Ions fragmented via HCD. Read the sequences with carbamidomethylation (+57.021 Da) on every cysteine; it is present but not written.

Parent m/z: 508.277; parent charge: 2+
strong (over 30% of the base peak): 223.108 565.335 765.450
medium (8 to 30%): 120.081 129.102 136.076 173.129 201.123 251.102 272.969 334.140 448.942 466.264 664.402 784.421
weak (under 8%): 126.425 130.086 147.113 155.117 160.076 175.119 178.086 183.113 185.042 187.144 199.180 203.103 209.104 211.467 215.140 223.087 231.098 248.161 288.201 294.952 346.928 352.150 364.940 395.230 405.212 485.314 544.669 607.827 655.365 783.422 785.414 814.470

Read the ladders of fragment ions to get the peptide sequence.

Precursor record: m/z 508.277 | charge 2+ | neutral mass 1014.539 Da.

y series read C-terminus first; origin at water plus a proton (19.018):
y1 147.113: +128.095 = K
y2 248.161: +101.048 = T
y3 395.230: +147.069 = F
y4 466.264: +71.034 = A
y5 565.335: +99.071 = V
y6 664.402: +99.067 = V
y7 765.450: +101.048 = T
MH+ - last y ion: 250.10 = a mass that would fit S + Y

The b ions, taken from the N-terminus, build up from a proton (1.007):
b2 251.102: +250.095 = a mass that would fit S + Y
b3 352.150: +101.048 = T

What the steps support is <250.095>TVVAFTK; they leave the rest open.

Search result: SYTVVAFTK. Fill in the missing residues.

- SY: calculated 250.095, observed 250.095
Total: 1014.539 Da calculated, 1014.539 Da from the precursor.

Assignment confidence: 99%
Annotated peaks: 120.081 (F immonium), 129.102 (y1-H2O+), 130.086 (y1-NH3+), 136.076 (Y immonium), 147.113 (y1+), 173.129 (int(TV-CO)), 183.113 (int(TV-H2O)), 201.123 (int(TV)), 223.108 (a2+), 248.161 (y2+), 251.102 (b2+), 334.140 (b3-H2O+), 352.150 (b3+), 395.230 (y3+), 466.264 (y4+), 565.335 (y5+), 664.402 (y6+), 765.450 (y7+)